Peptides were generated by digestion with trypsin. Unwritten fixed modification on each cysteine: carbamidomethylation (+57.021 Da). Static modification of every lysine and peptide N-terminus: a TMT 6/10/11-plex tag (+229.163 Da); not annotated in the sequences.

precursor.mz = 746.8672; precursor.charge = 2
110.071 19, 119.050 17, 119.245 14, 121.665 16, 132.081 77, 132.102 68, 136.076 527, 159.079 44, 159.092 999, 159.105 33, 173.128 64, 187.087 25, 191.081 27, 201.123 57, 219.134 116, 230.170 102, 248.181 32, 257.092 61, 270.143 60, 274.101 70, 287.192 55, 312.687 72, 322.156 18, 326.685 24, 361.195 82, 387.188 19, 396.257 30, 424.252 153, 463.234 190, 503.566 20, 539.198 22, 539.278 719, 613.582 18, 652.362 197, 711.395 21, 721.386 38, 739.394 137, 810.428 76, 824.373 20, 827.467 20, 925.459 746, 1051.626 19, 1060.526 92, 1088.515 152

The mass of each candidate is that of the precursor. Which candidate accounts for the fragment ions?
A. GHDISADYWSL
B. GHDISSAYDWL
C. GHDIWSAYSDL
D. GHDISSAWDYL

Answer A: GHDISADYWSL. Count the b and y ions that match: 11 for A, 7 for B, 7 for C and 6 for D.

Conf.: very high
Assigned peaks: 110.071 is imm(H), 132.102 is y(1), 136.076 is imm(Y), 159.092 is imm(W), 201.123 is y(2)-H2O, 219.134 is y(2), 230.170 is cleaved tag, 287.192 is b(1), 361.195 is b(5)-H2O++, 387.188 is int DISA, 396.257 is a(2), 424.252 is b(2), 463.234 is b(7)++, 539.278 is b(3), 652.362 is b(4), 711.395 is a(5), 721.386 is b(5)-H2O, 739.394 is b(5), 810.428 is b(6), 925.459 is b(7), 1060.526 is a(8), 1088.515 is b(8)